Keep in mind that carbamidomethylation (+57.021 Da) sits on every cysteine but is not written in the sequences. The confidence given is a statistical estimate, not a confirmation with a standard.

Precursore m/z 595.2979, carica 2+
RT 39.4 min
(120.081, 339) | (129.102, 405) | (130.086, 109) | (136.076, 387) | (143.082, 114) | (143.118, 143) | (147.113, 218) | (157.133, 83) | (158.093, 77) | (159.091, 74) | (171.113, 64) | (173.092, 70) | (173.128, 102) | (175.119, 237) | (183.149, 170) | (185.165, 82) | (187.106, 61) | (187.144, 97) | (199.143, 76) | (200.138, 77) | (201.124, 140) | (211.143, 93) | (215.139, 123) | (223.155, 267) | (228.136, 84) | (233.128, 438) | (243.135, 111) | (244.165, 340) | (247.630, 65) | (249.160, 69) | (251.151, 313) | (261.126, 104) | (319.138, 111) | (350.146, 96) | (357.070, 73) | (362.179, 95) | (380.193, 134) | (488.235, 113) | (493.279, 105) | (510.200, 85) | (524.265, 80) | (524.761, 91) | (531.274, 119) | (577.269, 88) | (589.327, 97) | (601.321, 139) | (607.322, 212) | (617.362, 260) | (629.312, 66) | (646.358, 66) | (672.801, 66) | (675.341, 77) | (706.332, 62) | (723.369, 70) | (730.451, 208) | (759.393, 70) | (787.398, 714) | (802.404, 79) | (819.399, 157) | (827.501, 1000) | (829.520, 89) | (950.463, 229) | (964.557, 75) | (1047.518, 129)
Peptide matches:
1. AAPYWLDEPK (very strong)
Formula: C57H80N12O16 | Calculated monoisotopic mass: 1188.5815 Da | Intensity explained: 30% | Bonds covered: 7 of 9 | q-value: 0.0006 | Protein: Neurofascin (NFASC, O94856) | Protein positions: 335-344 | Order taken from the database: D7-E8
Identified fragments:
| m/z | ion |
|---|---|
| 147.113 | y1 |
| 244.165 | y2 |
| 488.235 | y4 |
| 601.321 | y5 |
| 787.398 | y6 |
| 950.463 | y7 |
| 1047.518 | y8 |
| 524.265 | y8^2 |
| 143.082 | b2 |
| 129.102 | y1-18 |
| 130.086 | y1-17 |
| 136.076 | imm(Y) |
| 159.091 | imm(W) |
Likely interfering peptide: HLEINPDHPIVETLR, 3+, precursor 594.99. Ions: y1 175.119, b2 251.151, b3 380.193, b4 493.279, b5 607.322, y5 617.362, y6 730.451, b7 819.399, y7 827.501, y8 964.557

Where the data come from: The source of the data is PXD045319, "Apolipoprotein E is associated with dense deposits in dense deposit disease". The sample was prepared from Homo sapiens. Recorded for this sample: material: laser-microdissected glomeruli (FFPE kidney biopsy). The protease used was trypsin.